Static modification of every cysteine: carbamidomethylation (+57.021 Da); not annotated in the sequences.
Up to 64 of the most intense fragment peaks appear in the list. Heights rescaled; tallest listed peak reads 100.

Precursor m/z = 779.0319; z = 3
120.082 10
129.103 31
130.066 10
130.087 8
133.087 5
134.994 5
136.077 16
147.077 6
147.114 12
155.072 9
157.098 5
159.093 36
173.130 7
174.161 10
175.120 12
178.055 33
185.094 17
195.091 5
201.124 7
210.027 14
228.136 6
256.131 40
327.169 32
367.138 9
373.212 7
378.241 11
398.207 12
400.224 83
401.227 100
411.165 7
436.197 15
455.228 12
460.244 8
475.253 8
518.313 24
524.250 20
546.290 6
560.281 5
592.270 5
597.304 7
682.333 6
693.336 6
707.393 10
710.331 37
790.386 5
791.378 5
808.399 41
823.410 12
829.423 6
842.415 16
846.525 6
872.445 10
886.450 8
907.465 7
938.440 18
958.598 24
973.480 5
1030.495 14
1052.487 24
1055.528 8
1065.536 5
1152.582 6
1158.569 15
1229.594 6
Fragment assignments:
m/z 147.114: y1 +K
m/z 373.212: y3 +PE
m/z 460.244: y4 +S
m/z 597.304: y5 +H
m/z 808.399: y7 +PN
m/z 907.465: y8 +V
m/z 1065.536: y10 +SA
m/z 1152.582: y11 +S
m/z 195.091: b2 +HG
m/z 411.165: b4 +TD
m/z 524.250: b5 +L
m/z 710.331: b6 +W
m/z 823.410: b7 +I
m/z 938.440: b8 +D
m/z 1052.487: b9 +N
m/z 592.270: b10 2+ +M
m/z 129.103: y1-H2O
m/z 130.087: y1-NH3
m/z 130.066: y2-NH3 2+
m/z 693.336: y6-H2O
m/z 790.386: y7-H2O
m/z 791.378: y7-NH3
m/z 682.333: a6
m/z 436.197: internal-PNHS
m/z 159.093: imm(W)
Top hit: HGTDLWIDNMSSAVPNHSPEK
Posterior probability: 0.99
Alternative assignments: none
Share of listed intensity explained: 35%
Bonds covered: 15 of 20
Protein match: ADP-ribosylation factor GTPase-activating protein 2 (ARFGAP2, Q8N6H7)
Position in protein: 129-149

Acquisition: Material from Homo sapiens was analysed. The sample: strain: Jurkat clone E6-1; material: cells; medium: RPMI-1640 with 10% FBS. Proteolysis: trypsin. The mass spectrometer used for acquisition was Q Exactive. Peaks come from MaxQuant's processed lists, in which most multiply charged fragments are given as 1+.